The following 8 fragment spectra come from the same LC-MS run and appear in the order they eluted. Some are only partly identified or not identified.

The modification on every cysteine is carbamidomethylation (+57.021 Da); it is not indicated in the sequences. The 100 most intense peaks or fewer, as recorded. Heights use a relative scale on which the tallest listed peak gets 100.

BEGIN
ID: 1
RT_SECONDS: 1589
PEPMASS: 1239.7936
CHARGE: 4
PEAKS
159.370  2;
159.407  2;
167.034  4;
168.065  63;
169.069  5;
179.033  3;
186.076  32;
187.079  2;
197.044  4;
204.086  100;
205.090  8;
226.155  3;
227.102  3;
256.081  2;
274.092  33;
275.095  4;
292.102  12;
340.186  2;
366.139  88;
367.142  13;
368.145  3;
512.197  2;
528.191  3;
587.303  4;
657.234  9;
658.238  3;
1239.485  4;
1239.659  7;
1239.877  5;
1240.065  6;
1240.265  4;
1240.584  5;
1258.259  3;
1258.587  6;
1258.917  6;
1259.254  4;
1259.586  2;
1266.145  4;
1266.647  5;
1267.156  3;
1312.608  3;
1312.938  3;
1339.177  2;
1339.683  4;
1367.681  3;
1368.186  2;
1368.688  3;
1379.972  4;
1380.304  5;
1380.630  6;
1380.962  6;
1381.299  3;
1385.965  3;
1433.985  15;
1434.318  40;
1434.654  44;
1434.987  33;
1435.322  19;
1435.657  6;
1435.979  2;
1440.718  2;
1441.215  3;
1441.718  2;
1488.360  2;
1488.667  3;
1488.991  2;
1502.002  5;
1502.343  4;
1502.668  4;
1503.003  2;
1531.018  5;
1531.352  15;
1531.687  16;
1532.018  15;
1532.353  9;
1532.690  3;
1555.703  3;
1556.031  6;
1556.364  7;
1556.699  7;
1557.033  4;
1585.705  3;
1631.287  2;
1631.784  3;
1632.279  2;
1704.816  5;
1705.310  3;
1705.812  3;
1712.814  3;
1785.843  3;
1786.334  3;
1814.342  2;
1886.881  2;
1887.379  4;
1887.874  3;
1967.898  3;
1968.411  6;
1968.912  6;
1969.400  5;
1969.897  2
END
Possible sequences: unknown

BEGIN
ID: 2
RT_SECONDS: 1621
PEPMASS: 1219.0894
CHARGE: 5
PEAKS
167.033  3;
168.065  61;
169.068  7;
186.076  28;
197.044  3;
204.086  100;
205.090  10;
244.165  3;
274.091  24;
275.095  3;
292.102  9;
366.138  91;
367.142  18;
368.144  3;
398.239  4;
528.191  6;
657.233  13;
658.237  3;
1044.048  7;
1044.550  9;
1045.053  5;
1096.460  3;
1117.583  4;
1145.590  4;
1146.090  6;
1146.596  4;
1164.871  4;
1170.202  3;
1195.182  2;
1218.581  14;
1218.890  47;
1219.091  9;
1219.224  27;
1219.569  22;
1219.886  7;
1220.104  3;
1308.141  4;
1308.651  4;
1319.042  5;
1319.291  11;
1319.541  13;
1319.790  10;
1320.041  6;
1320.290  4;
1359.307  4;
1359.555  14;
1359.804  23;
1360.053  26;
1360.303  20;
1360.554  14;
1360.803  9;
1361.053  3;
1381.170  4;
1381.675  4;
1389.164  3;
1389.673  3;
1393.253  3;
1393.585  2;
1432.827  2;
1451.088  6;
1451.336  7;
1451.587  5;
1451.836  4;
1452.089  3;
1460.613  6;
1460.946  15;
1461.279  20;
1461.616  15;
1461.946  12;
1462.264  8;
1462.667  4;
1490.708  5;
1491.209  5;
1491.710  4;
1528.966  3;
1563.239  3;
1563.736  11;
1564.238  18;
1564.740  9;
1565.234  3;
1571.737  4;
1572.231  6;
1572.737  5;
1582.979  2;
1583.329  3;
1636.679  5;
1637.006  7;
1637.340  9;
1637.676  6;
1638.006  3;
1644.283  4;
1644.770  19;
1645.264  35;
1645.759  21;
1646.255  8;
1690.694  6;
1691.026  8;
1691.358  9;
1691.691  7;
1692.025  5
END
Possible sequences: no peptide assigned

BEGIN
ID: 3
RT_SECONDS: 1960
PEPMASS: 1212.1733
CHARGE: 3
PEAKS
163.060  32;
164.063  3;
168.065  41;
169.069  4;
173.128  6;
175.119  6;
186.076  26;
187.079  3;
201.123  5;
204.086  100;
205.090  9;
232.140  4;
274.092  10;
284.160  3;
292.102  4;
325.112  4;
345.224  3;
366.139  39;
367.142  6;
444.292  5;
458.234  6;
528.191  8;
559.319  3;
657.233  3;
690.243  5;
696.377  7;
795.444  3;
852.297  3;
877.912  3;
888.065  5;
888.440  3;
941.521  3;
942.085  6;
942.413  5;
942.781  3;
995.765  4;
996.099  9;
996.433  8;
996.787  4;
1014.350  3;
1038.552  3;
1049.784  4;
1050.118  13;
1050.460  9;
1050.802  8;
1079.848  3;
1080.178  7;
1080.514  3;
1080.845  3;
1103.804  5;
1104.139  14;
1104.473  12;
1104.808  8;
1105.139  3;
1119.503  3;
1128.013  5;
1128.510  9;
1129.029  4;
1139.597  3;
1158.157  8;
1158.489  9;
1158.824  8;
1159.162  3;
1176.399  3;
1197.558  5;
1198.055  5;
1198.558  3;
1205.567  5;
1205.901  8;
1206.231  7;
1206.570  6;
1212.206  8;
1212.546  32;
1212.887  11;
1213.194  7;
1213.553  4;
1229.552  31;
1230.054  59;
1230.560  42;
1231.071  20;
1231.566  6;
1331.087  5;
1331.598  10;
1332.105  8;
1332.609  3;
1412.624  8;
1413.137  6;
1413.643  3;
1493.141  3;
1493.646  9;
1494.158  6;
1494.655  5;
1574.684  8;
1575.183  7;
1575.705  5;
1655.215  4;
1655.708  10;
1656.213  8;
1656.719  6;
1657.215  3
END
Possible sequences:
1. VTTYCNETM[+15.9949]TGWVHDVLGR, glycosylated (about 1378 Da of glycan, composition uncertain), taking the precursor as the M+1 isotope peak (confidence 90%)
Fragment ions:
m/z 168.065: HexNAc-2H2O
m/z 169.069: HexNAc-2H2O iso1
m/z 173.128: a2
m/z 175.119: y1
m/z 186.076: HexNAc-H2O
m/z 187.079: HexNAc-H2O iso1
m/z 201.123: b2
m/z 204.086: HexNAc
m/z 205.090: HexNAc iso1
m/z 232.140: y2
m/z 284.160: b3-H2O
m/z 345.224: y3
m/z 366.139: HexHexNAc
m/z 367.142: HexHexNAc iso1
m/z 444.292: y4
m/z 528.191: Hex2HexNAc
m/z 559.319: y5
m/z 696.377: y6
m/z 795.444: y7
m/z 995.765: Y4+++
m/z 996.099: Y4+++ iso1
m/z 996.433: Y4+++ iso2
m/z 1038.552: y9
m/z 1049.784: Y5+++
m/z 1050.118: Y5+++ iso1
m/z 1050.460: Y5+++ iso2
m/z 1050.802: Y5+++ iso3
m/z 1128.013: Y0++
m/z 1128.510: Y0++ iso1
m/z 1139.597: y10
m/z 1229.552: Y1++
m/z 1230.054: Y1++ iso1
m/z 1230.560: Y1++ iso2
m/z 1231.071: Y1++ iso3
m/z 1331.087: Y2++
m/z 1331.598: Y2++ iso1
m/z 1332.105: Y2++ iso2
m/z 1332.609: Y2++ iso3
m/z 1493.141: Y4++
m/z 1493.646: Y4++ iso1
m/z 1494.158: Y4++ iso2
m/z 1494.655: Y4++ iso3

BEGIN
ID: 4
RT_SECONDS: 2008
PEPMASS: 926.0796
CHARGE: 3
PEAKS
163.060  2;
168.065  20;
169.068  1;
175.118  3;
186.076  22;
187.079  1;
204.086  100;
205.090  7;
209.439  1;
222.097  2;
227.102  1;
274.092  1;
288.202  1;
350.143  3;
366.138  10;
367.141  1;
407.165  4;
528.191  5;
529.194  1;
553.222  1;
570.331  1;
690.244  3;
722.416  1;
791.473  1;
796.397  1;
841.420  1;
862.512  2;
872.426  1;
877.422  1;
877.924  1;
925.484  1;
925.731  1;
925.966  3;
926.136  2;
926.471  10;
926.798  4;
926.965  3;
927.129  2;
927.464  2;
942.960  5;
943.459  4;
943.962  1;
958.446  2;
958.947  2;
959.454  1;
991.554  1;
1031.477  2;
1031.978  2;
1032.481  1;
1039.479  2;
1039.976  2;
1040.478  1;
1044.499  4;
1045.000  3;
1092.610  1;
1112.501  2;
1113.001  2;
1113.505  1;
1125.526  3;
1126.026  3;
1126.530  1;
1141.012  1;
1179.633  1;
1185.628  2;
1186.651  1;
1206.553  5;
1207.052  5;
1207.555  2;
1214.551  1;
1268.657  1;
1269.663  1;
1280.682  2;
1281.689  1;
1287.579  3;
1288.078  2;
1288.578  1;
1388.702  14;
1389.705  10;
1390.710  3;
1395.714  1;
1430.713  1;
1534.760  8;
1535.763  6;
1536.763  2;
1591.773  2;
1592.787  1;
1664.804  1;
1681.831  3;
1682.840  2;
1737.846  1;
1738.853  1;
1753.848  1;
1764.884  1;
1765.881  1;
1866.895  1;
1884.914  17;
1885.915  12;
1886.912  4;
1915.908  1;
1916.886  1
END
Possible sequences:
1. SYNVTSVLFR carrying about 1591 Da of N-glycan of unsettled composition (confidence 90%)
Fragment ions:
m/z 168.065: HexNAc-2H2O
m/z 169.068: HexNAc-2H2O iso1
m/z 175.118: y1
m/z 186.076: HexNAc-H2O
m/z 187.079: HexNAc-H2O iso1
m/z 204.086: HexNAc
m/z 205.090: HexNAc iso1
m/z 366.138: HexHexNAc
m/z 367.141: HexHexNAc iso1
m/z 528.191: Hex2HexNAc
m/z 529.194: Hex2HexNAc iso1
m/z 722.416: y6
m/z 796.397: Y2++
m/z 877.422: Y3++
m/z 877.924: Y3++ iso1
m/z 958.446: Y4++
m/z 958.947: Y4++ iso1
m/z 959.454: Y4++ iso2
m/z 1039.479: Y5++
m/z 1039.976: Y5++ iso1
m/z 1040.478: Y5++ iso2
m/z 1185.628: Y0
m/z 1388.702: Y1
m/z 1389.705: Y1 iso1
m/z 1390.710: Y1 iso2
m/z 1534.760: Y1+Fuc
m/z 1535.763: Y1+Fuc iso1
m/z 1536.763: Y1+Fuc iso2
m/z 1591.773: Y2
m/z 1592.787: Y2 iso1

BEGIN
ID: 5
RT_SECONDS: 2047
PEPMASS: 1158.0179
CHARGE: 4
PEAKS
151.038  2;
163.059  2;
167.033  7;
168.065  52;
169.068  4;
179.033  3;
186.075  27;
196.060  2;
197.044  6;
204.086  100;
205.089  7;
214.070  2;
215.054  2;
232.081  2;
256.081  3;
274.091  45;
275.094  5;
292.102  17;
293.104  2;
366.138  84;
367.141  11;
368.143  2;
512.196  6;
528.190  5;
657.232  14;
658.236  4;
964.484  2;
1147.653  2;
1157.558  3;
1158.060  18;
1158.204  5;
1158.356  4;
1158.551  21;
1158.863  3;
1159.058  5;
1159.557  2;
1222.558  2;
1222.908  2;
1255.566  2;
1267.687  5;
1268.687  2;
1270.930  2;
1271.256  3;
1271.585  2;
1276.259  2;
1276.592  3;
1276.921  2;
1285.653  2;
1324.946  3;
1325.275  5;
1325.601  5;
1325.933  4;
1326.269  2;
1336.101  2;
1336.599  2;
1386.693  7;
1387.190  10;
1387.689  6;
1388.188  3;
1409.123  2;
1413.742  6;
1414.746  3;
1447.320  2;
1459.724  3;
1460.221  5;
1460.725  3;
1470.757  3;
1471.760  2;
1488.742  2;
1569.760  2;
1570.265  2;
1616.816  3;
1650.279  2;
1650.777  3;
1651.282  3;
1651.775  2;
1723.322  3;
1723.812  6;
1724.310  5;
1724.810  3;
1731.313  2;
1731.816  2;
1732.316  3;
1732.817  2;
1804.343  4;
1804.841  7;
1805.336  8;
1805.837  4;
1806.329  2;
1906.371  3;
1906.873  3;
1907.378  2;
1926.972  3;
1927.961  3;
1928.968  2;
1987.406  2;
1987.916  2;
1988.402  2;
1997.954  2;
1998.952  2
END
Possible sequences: unidentified

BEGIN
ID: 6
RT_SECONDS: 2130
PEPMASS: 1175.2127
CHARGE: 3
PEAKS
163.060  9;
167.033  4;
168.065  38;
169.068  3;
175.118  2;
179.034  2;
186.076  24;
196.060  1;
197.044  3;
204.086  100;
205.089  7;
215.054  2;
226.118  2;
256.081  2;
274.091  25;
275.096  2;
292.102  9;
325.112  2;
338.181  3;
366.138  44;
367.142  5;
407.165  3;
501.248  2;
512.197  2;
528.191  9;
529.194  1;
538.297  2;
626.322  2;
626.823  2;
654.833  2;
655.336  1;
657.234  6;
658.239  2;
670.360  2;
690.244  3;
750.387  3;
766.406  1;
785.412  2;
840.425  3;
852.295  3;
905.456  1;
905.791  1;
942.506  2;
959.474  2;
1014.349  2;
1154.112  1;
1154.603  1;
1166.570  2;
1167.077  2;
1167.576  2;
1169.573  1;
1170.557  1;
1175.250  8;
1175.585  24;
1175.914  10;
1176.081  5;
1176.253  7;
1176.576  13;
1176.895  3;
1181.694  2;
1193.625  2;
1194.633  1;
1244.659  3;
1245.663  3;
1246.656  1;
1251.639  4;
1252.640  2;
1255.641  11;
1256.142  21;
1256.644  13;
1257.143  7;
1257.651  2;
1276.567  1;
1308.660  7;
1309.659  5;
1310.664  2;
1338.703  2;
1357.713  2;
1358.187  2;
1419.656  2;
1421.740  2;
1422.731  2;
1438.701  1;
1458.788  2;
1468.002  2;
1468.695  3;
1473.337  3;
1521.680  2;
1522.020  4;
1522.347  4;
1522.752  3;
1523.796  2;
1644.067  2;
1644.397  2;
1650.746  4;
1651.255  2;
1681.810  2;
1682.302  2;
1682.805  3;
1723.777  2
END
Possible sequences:
1. VSVNTANVTLGPQLM[+15.9949]EVTVYR carrying about 1216 Da of N-glycan of unsettled composition (confidence 90%)
Fragment ions:
m/z 168.065: HexNAc-2H2O
m/z 169.068: HexNAc-2H2O iso1
m/z 175.118: y1
m/z 186.076: HexNAc-H2O
m/z 204.086: HexNAc
m/z 205.089: HexNAc iso1
m/z 226.118: int. PQ
m/z 338.181: y2
m/z 366.138: HexHexNAc
m/z 367.142: HexHexNAc iso1
m/z 528.191: Hex2HexNAc
m/z 529.194: Hex2HexNAc iso1
m/z 538.297: y4
m/z 626.322: y10++
m/z 626.823: y10++ iso1
m/z 654.833: y11++
m/z 655.336: y11++ iso1
m/z 766.406: y6
m/z 785.412: b8
m/z 1244.659: y11-CH4SO
m/z 1245.663: y11-CH4SO iso1
m/z 1246.656: y11-CH4SO iso2
m/z 1251.639: y10
m/z 1252.640: y10 iso1
m/z 1255.641: Y1++
m/z 1256.142: Y1++ iso1
m/z 1256.644: Y1++ iso2
m/z 1257.143: Y1++ iso3
m/z 1308.660: y11
m/z 1309.659: y11 iso1
m/z 1310.664: y11 iso2
m/z 1421.740: y12
m/z 1458.788: y13-CH4SO
m/z 1523.796: b15-H2O

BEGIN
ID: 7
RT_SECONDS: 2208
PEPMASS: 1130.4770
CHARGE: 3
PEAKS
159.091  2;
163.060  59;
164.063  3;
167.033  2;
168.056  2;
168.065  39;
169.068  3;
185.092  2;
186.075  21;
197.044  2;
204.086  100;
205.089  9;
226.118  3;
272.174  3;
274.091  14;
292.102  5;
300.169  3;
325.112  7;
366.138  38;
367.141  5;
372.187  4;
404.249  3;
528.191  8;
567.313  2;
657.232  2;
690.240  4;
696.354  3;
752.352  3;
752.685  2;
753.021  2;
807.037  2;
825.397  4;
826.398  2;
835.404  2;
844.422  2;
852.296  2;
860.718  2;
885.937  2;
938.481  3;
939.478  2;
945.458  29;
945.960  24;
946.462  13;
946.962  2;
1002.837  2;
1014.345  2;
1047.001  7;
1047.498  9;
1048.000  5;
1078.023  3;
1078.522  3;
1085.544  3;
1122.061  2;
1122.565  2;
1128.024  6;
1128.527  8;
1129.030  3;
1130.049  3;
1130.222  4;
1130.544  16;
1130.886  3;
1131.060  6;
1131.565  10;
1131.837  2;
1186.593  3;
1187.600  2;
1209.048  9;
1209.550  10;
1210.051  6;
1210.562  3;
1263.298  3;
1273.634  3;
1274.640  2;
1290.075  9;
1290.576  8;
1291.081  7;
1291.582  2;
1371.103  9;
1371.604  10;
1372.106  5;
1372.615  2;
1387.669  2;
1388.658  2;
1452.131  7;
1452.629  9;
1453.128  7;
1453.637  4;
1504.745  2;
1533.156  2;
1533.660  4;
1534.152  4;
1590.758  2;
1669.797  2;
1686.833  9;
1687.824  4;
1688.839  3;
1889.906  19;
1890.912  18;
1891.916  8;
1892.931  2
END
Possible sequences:
1. LWNSTFLEEYSAVK, glycosylated (about 1703 Da of glycan, composition uncertain) (confidence 90%)
Fragment ions:
m/z 159.091: immonium W
m/z 168.065: HexNAc-2H2O
m/z 169.068: HexNAc-2H2O iso1
m/z 186.075: HexNAc-H2O
m/z 204.086: HexNAc
m/z 205.089: HexNAc iso1
m/z 272.174: a2
m/z 300.169: b2
m/z 366.138: HexHexNAc
m/z 367.141: HexHexNAc iso1
m/z 404.249: y4
m/z 528.191: Hex2HexNAc
m/z 567.313: y5
m/z 696.354: y6
m/z 752.352: Y3+++
m/z 752.685: Y3+++ iso1
m/z 753.021: Y3+++ iso2
m/z 825.397: y7
m/z 826.398: y7 iso1
m/z 938.481: y8
m/z 939.478: y8 iso1
m/z 945.458: Y1++
m/z 945.960: Y1++ iso1
m/z 946.462: Y1++ iso2
m/z 946.962: Y1++ iso3
m/z 1047.001: Y2++
m/z 1047.498: Y2++ iso1
m/z 1048.000: Y2++ iso2
m/z 1085.544: y9
m/z 1128.024: Y3++
m/z 1128.527: Y3++ iso1
m/z 1129.030: Y3++ iso2
m/z 1186.593: y10
m/z 1187.600: y10 iso1
m/z 1209.048: Y4++
m/z 1209.550: Y4++ iso1
m/z 1210.051: Y4++ iso2
m/z 1210.562: Y4++ iso3
m/z 1273.634: y11
m/z 1274.640: y11 iso1
m/z 1290.075: Y5++
m/z 1290.576: Y5++ iso1
m/z 1291.081: Y5++ iso2
m/z 1291.582: Y5++ iso3
m/z 1387.669: y12
m/z 1686.833: Y0
m/z 1687.824: Y0 iso1
m/z 1688.839: Y0 iso2
m/z 1889.906: Y1
m/z 1890.912: Y1 iso1
m/z 1891.916: Y1 iso2
m/z 1892.931: Y1 iso3

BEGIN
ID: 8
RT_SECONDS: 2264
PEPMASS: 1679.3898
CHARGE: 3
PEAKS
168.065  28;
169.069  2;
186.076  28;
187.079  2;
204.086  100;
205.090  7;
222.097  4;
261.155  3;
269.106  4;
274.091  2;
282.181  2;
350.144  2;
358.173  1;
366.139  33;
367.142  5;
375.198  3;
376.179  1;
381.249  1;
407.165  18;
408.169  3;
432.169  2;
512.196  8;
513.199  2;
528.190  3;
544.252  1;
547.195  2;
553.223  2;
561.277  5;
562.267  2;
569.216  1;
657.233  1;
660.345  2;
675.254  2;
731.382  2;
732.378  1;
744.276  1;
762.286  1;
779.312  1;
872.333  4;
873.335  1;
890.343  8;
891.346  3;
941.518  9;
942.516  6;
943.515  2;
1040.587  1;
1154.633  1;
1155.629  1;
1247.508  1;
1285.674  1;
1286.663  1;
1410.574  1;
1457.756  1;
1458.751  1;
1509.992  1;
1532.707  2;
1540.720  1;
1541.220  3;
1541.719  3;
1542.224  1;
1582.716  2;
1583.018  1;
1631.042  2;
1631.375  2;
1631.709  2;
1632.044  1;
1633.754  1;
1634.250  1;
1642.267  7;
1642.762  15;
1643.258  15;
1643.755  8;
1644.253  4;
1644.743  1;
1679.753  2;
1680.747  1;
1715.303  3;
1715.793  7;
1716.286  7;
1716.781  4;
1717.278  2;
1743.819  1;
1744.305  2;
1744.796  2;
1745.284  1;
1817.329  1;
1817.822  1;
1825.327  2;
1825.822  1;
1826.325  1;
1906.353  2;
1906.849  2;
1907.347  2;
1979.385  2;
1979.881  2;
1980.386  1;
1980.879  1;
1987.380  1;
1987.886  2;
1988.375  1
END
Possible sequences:
1. MHYDQSQPPYYNVTAMNVPIAVWNGGK carrying about 1956 Da of N-glycan of unsettled composition (confidence 90%)
Fragment ions:
m/z 168.065: HexNAc-2H2O
m/z 169.069: HexNAc-2H2O iso1
m/z 186.076: HexNAc-H2O
m/z 187.079: HexNAc-H2O iso1
m/z 204.086: HexNAc
m/z 205.090: HexNAc iso1
m/z 261.155: y3
m/z 269.106: b2
m/z 282.181: int. PIA
m/z 358.173: y4-NH3
m/z 366.139: HexHexNAc
m/z 367.142: HexHexNAc iso1
m/z 375.198: y4
m/z 381.249: int. VPIA
m/z 432.169: b3
m/z 512.196: HexHexNAcFuc
m/z 513.199: HexHexNAcFuc iso1
m/z 528.190: Hex2HexNAc
m/z 544.252: y5-NH3
m/z 547.195: b4
m/z 561.277: y5
m/z 660.345: y6
m/z 675.254: b5
m/z 731.382: y7
m/z 744.276: b6-H2O
m/z 762.286: b6
m/z 872.333: b7-H2O
m/z 873.335: b7-H2O iso1
m/z 890.343: b7
m/z 891.346: b7 iso1
m/z 941.518: y9
m/z 942.516: y9 iso1
m/z 943.515: y9 iso2
m/z 1040.587: y10
m/z 1154.633: y11
m/z 1155.629: y11 iso1
m/z 1285.674: y12
m/z 1410.574: b11
m/z 1457.756: y14
m/z 1458.751: y14 iso1
m/z 1540.720: Y0++
m/z 1541.220: Y0++ iso1
m/z 1541.719: Y0++ iso2
m/z 1542.224: Y0++ iso3
m/z 1642.267: Y1++
m/z 1642.762: Y1++ iso1
m/z 1643.258: Y1++ iso2
m/z 1643.755: Y1++ iso3

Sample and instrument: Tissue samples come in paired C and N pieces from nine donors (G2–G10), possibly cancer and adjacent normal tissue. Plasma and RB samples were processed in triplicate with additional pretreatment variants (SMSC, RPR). Proteolysis was carried out with trypsin. The fragments were produced by HCD.